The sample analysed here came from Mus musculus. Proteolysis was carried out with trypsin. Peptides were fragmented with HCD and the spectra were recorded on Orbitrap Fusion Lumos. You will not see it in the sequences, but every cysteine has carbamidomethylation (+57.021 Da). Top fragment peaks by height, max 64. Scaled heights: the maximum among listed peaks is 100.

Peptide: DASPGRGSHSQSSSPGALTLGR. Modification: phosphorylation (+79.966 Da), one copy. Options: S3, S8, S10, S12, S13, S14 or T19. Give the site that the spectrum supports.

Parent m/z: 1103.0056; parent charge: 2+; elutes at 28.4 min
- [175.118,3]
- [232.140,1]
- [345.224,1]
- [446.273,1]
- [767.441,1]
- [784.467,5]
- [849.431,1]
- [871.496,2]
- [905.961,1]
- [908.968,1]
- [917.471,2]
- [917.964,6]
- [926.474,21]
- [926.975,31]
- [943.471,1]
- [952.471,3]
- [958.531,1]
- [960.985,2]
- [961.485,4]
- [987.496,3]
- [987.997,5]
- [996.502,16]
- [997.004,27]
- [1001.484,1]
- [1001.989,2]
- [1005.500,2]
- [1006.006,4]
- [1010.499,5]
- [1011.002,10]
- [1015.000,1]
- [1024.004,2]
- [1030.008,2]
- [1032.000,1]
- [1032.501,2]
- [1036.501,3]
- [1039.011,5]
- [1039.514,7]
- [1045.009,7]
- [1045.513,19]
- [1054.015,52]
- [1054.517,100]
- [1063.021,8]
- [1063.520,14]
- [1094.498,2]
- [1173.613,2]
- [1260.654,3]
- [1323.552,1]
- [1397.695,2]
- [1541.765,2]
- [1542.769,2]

Ion evidence (y17^2 at 849.431, y19^2 at 926.474 and y16 at 1541.765) fits S3, not S8. Take y19^2 at 926.474, y13 at 1260.654 and y16 at 1541.765: this evidence fits S3 and not S10. y19^2 at 926.474, y13 at 1260.654 and y16 at 1541.765: consistent with S3, not with S12. Answer: S3 (DAS(ph)PGRGSHSQSSSPGALTLGR).

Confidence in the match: high, 99%
Peak labels: y1 = 175.118, y2 = 232.140, y3 = 345.224, y4 = 446.273, y8 = 784.467, y9 = 871.496, y10 = 958.531, y12 = 1173.613, y13 = 1260.654, y16 = 1541.765, y17^2 = 849.431, y19^2 = 926.474, y8-NH3 = 767.441, y19-H2O^2 = 917.471, y19-NH3^2 = 917.964, y20-H3PO4^2 = 960.985, y21-H3PO4^2 = 996.502, precursor-H3PO4^2 = 1054.015, precursor-NH3^2 = 1094.498, y19^2 13C = 926.975, y20-H3PO4^2 13C = 961.485, y21-H3PO4^2 13C = 997.004, precursor-H3PO4^2 13C = 1054.517, y16 13C = 1542.769